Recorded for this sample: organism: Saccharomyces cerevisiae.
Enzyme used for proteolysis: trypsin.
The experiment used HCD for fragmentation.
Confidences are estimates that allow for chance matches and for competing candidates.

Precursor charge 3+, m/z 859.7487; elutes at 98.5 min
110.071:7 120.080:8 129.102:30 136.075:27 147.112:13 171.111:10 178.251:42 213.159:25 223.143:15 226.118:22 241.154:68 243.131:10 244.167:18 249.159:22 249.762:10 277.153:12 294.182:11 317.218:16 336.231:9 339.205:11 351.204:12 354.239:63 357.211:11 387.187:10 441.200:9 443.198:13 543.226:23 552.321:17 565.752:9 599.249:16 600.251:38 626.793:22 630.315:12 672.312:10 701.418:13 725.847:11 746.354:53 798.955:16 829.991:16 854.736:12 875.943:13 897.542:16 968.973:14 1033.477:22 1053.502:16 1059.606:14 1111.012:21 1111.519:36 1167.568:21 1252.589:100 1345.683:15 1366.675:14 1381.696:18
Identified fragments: 147.11 -> y1 +K; 294.18 -> y2 +F; 351.20 -> y3 +G; 1053.50 -> y17 2+; 1111.01 -> y18 2+ +N(+0.98); 1167.57 -> y19 2+ +L; 357.21 -> b3 +DKL; 630.32 -> b6 +N(+0.98)SA; 129.10 -> y1-H2O; 277.15 -> y2-NH3; 226.12 -> b2-H2O; 339.21 -> b3-H2O; 120.08 -> F immonium; 136.08 -> Y immonium; 1111.52 -> y18 2+ M+1
Match: DKLN(+0.98)SAIVYDRDFQYSYFGFK (90%)
Modifications: deamidation on N4
Calculated mass: 2576.2224 Da
Error: +0.7 ppm
Cleavages seen: 7 of 20